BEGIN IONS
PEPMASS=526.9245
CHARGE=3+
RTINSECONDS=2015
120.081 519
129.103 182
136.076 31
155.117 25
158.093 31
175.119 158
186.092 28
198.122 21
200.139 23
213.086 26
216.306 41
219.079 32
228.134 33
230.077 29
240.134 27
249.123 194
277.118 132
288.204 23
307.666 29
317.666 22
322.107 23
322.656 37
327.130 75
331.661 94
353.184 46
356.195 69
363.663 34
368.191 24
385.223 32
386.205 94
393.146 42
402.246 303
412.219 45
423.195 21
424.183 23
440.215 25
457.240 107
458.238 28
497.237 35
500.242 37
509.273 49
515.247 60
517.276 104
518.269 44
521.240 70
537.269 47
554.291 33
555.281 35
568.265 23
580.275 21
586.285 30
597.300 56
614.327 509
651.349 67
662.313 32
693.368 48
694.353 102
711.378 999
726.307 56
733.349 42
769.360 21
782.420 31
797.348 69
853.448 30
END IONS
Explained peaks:
175.119: y1 +R
288.204: y2 +L
402.246: y3 +N
517.276: y4 +D
614.327: y5 +P
307.666: y5^2+
711.378: y6 +P
356.195: y6^2+
782.420: y7 +A
853.448: y8 +A
277.118: b2 +FE
726.307: b6
363.663: b6^2+
797.348: b7 +A
158.093: y1-17
385.223: y3-17
500.242: y4-17
597.300: y5-17
693.368: y6-18
694.353: y6-17
662.313: b6-64
733.349: b7-64
249.123: a2
769.360: a7
521.240: precursor-17^3+
200.139: internal NL-28
213.086: internal PD
219.079: internal M(+15.99)A
228.134: internal NL
230.077: internal DN
240.134: internal AAP
322.107: internal SSM(+15.99)
327.130: internal PDN
393.146: internal SSM(+15.99)A
424.183: internal PPDN
440.215: internal PDNL
537.269: internal PPDNL
120.081: F immonium
First choice: FEKSSM(+15.99)AAPPDNLR
Certainty: 0.99
Elemental formula: C67H107N19O23S
Theoretical neutral mass: 1577.7508 Da
Precursor error: +0.6 ppm
Explained intensity: 77%
Backbone bonds with an ion: 9 of 13
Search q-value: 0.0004
Precursor neutral mass: 1577.752 Da
Termini: one end was not made by the enzyme
Order taken from the database: F1-E2, K3-M6

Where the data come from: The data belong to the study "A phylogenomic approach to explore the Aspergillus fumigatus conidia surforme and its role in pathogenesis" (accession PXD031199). Conditions of this sample: material: conidial surface peptides (trypsin shaving); medium: potato dextrose agar. Protease for the digest: trypsin. Run on Q Exactive HF.